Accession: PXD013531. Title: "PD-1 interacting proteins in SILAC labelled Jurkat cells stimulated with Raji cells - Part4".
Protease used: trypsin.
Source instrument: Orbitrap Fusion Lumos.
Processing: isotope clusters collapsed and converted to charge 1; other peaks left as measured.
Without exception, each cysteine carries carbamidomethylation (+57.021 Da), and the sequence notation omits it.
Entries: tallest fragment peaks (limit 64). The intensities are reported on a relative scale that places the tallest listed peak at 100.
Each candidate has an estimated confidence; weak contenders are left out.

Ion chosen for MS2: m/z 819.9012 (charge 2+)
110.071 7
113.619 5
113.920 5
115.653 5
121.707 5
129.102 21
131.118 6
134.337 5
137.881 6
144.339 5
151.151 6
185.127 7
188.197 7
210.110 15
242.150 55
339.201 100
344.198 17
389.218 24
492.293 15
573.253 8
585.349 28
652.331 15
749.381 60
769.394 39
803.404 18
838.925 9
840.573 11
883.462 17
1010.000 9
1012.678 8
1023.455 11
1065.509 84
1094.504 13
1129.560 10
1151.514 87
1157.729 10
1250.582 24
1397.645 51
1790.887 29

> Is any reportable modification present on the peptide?
Yes, record a heavy SILAC label on R15.

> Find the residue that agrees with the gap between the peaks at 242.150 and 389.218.
Taking the difference yields 147.068, in agreement with phenylalanine (F), residue mass 147.068.

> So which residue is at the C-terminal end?
Arginine, i.e. R.

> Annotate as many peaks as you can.
y1+: 185.127
y3+: 339.201
y6+: 652.331
y7+: 749.381
y9+: 1023.455
y11+: 1151.514
y12+: 1250.582
b2+: 242.150
b3+: 389.218
b13+: 1397.645

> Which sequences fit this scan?
IQFVGACNPPTDPGR[Label:13C(6)15N(4)] [99%]